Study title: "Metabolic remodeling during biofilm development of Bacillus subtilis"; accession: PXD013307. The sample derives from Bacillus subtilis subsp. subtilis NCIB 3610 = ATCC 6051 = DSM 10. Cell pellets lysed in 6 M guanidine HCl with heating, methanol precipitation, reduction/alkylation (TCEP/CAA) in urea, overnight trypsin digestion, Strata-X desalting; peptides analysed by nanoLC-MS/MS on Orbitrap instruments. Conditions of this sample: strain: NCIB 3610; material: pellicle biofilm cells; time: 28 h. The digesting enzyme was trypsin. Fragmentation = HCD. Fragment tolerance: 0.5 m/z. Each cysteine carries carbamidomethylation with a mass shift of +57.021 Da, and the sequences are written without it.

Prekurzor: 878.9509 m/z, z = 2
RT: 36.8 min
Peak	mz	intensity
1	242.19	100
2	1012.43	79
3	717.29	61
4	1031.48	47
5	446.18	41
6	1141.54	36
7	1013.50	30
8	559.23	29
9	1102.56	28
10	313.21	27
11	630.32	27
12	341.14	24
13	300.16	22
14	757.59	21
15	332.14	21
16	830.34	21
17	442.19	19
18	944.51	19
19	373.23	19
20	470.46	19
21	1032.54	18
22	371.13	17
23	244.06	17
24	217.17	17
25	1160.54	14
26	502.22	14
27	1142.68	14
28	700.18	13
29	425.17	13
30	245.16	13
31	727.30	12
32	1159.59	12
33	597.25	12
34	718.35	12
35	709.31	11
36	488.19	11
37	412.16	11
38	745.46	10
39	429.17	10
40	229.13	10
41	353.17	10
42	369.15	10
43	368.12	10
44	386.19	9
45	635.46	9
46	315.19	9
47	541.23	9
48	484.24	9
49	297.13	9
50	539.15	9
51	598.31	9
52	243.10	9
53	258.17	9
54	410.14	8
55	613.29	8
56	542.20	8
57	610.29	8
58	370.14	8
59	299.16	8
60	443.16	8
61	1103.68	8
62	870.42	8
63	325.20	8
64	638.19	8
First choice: ENPFKEPENAIAIER
Chance of being right: 0.98
Mods: none
Share of listed intensity explained: 30%
Bonds covered: 4 of 14
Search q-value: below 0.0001
Precursor neutral mass: 1755.887 Da
Residues whose order the peaks leave open: E1-N2, F4-K5, P7-R15
Ion assignments: y9+ at 1012.43, a6+ at 717.29, y10+ at 1141.54, y9+ 13C at 1013.50, a3+ at 313.21, b3+ at 341.14, y13++ at 757.59, b2+ at 244.06, y10+ 13C at 1142.68, b6-H2O+ at 727.30, b4+ or y4+ at 488.19, b6+ at 745.46, y11++ or b11++ at 635.46